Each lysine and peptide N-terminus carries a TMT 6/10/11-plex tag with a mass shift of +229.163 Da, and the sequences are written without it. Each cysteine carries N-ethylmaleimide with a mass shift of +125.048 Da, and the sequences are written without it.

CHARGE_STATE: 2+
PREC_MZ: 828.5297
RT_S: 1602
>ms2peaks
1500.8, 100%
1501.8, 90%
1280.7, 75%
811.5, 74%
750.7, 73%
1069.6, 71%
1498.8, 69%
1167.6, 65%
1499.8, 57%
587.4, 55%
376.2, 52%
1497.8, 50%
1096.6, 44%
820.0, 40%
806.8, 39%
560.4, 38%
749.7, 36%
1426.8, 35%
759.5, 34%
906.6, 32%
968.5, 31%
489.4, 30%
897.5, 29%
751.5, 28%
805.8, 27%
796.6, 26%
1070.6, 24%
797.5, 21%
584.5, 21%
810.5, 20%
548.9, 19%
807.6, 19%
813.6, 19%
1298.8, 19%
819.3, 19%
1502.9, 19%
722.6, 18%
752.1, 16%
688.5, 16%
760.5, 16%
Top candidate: KYFAQALK
How sure: 99%
Molecular formula: C71[13C]12H133N14[15N]3O17; Precursor error: +4.2 ppm; Cleavages seen: 7 of 7; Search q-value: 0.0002; Organism: Mus musculus
Fragment ions:
376.2,y(1)
489.4,y(2)
548.9,b(5)(2+)
560.4,y(3)
584.5,b(6)(2+)
587.4,b(1)
688.5,y(4)
722.6,a(2)
759.5,y(5)
760.5,y(5) iso1
819.3,parent-H2O(2+)
897.5,b(3)
906.6,y(6)
968.5,b(4)
1069.6,y(7)
1070.6,y(7) iso1
1096.6,b(5)
1167.6,b(6)
1280.7,b(7)

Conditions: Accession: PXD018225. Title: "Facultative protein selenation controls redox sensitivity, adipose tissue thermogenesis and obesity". Sample source (organism): Mus musculus. Digest: trypsin. Mass spectrometer: LTQ Orbitrap Velos. Fragmentation method: CID. Low-resolution MS/MS; allow 0.5 m/z on fragment masses.